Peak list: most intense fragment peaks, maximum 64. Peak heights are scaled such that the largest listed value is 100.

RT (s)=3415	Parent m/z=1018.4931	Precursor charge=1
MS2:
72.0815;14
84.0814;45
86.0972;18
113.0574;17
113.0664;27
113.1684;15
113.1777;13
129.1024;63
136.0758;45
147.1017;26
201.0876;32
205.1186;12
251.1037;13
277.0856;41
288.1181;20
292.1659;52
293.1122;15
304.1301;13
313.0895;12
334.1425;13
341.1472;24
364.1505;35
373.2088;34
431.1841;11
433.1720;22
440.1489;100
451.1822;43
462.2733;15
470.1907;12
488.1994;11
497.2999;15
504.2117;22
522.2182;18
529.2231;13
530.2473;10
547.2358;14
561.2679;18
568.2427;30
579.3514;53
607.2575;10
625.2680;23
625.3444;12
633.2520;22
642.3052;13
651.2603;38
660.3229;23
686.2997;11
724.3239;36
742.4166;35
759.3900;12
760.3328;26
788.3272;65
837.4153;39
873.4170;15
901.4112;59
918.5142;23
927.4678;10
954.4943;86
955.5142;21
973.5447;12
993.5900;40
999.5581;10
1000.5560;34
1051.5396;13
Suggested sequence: M[Oxidation]EYKGYLV, secure
Mods: oxidation on M1; Formula: C47H71N9O14S; Calculated mass: 1017.4841 Da; Precursor error: +1.7 ppm; Explained intensity: 43%; Bond coverage: 6 of 7; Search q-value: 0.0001; Taxon: Homo sapiens; Order not shown by the fragments: M1-E2
Fragment ions: y5 = 579.3514; y6 = 742.4166; b2 = 277.0856; b3 = 440.1489; b4 = 568.2427; b5 = 625.2680; b6 = 788.3272; b7 = 901.4112; b5-CH4SO = 561.2679; b5-H2O = 607.2575; b7-CH4SO = 837.4153; a6 = 760.3328; a7 = 873.4170; p-CH4SO = 954.4943; internal-KGYL = 462.2733; V immonium = 72.0815; K-NH3 immonium = 84.0814; L/I immonium = 86.0972; Y immonium = 136.0758

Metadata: Sample: Homo sapiens. Sample conditions: strain: HMy2.C1R transfected with HLA-B*40:02; material: B lymphoblastoid cells; extract: HLA class I-bound peptides (W6/32 immunoaffinity, acid elution). Enzyme field: none; sample not digested. MS/MS on Q Exactive, fragmentation by HCD.